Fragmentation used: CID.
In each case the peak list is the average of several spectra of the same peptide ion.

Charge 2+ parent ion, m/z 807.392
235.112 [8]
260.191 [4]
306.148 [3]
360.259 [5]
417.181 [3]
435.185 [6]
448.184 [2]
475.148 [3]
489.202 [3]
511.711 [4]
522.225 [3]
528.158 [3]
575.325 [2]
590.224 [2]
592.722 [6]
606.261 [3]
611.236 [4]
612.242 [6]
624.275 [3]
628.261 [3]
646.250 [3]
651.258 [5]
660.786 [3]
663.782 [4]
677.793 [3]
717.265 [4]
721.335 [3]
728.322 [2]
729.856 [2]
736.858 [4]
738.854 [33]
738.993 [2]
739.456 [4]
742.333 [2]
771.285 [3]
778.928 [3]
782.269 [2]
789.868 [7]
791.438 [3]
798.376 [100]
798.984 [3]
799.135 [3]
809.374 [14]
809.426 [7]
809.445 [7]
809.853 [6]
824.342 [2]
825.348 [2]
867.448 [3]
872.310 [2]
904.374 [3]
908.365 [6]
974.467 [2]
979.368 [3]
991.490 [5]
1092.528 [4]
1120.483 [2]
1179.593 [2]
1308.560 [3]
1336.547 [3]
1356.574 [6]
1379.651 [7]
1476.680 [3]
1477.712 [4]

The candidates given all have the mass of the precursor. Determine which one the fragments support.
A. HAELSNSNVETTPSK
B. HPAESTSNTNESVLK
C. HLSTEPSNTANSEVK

Answer B: HPAESTSNTNESVLK. b and y ions with a match: 2 for A, 15 for B and 2 for C.

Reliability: 99%
Annotation: 235.112 -> b(2), 260.191 -> y(2), 306.148 -> b(3), 417.181 -> b(4)-H2O, 435.185 -> b(4), 511.711 -> b(10)-NH3^2, 522.225 -> b(5), 575.325 -> y(5), 628.261 -> b(12)^2, 677.793 -> b(13)^2, 729.856 -> y(14)-H2O^2, 738.854 -> y(14)^2, 798.376 -> parent-H2O^2, 824.342 -> b(8), 908.365 -> b(9)-NH3, 974.467 -> y(9)-NH3, 991.490 -> y(9), 1092.528 -> y(10), 1179.593 -> y(11), 1308.560 -> y(12), 1336.547 -> b(13)-H2O, 1379.651 -> y(13), 1476.680 -> y(14)